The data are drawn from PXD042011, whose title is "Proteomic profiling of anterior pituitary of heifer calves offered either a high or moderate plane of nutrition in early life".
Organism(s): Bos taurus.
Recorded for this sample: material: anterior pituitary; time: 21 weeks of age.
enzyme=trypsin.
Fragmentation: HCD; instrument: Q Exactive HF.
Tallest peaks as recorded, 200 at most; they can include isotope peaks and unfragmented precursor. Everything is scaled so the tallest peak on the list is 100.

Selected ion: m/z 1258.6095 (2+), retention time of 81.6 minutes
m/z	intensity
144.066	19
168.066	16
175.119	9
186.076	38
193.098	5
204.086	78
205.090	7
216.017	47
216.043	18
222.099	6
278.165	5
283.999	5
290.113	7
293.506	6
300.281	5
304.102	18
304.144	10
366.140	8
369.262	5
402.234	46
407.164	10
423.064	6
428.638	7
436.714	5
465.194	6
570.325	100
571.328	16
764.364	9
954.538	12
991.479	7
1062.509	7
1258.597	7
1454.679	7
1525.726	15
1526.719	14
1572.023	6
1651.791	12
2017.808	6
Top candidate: [Carbamidomethyl]-YSIQNTQVAFC[Carbamidomethyl]FSETIPAPTGK (35%)
Neutral mass: 2515.204 Da
Peak identities: {"193.098": "a1", "290.113": "b2-H2O", "402.234": "y4", "465.194": "internal-FSET", "570.325": "y6", "571.328": "y6 M+1", "764.364": "b6", "991.479": "b8", "1062.509": "b9", "1258.597": "precursor++", "1454.679": "y13", "1525.726": "y14", "1526.719": "y14 M+1"}